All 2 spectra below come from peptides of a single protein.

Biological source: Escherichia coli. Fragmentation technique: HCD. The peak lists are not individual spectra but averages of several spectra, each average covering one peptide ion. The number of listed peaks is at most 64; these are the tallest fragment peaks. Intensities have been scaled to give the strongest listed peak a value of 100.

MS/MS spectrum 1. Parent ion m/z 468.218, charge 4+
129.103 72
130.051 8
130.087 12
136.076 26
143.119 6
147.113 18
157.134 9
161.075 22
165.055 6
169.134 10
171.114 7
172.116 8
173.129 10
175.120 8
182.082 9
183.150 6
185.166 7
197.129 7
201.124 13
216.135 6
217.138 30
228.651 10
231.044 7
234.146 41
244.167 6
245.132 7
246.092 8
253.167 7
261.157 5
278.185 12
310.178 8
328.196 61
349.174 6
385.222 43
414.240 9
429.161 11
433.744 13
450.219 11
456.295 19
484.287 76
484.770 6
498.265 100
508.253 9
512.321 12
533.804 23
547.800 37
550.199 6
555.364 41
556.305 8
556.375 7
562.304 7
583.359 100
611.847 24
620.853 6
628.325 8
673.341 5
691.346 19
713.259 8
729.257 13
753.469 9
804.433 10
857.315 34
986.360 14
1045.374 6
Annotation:
ion	m/z
y1	147.11
y2	234.15
y3	349.17
y4	450.22
y7	986.36
b3	385.22
b4	484.29
b5	583.36
b7	753.47
y1-H2O	129.10
y1-NH3	130.09
y2-H2O	216.14
y8-H2O++	550.20
b2-NH3	253.17
a4	456.30
a5	555.36
int(GMG)	246.09
a5 M+1	556.38
Call: LRDVVIGMGAC(gsh)TDSK
Estimated probability: 99%
Alternative assignments: none in contention

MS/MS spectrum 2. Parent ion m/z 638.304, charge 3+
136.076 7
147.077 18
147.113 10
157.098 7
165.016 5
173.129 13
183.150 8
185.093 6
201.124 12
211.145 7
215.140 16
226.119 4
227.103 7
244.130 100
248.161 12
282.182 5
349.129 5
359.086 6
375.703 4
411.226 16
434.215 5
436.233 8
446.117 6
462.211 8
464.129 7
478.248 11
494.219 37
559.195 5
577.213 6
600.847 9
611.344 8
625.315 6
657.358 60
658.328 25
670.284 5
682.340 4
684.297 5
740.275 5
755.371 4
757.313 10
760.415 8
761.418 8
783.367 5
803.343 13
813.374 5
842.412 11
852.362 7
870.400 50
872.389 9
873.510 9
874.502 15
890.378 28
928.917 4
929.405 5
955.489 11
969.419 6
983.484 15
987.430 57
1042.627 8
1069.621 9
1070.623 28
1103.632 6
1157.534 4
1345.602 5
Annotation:
ion	m/z
y1	147.11
y2	248.16
y3	411.23
y5	611.34
b2	201.12
b6	625.32
b7	682.34
b8	813.37
b9	870.40
b10	983.48
b3-H2O	282.18
a2	173.13
a9	842.41
a10	955.49
imm Y	136.08
Call: ISVMGHGMGIPSC(diox)SIYTK
Estimated probability: 99%
Alternative assignments: none in contention

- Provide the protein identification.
  Purine nucleoside phosphorylase DeoD-type (deoD, P0ABP8).

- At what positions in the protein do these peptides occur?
  ISVMGHGMGIPSCSIYTK (58-75), LRDVVIGMGACTDSK (101-115).

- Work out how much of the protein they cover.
  Residues covered: 33; residues in the protein: 239; coverage: 14%.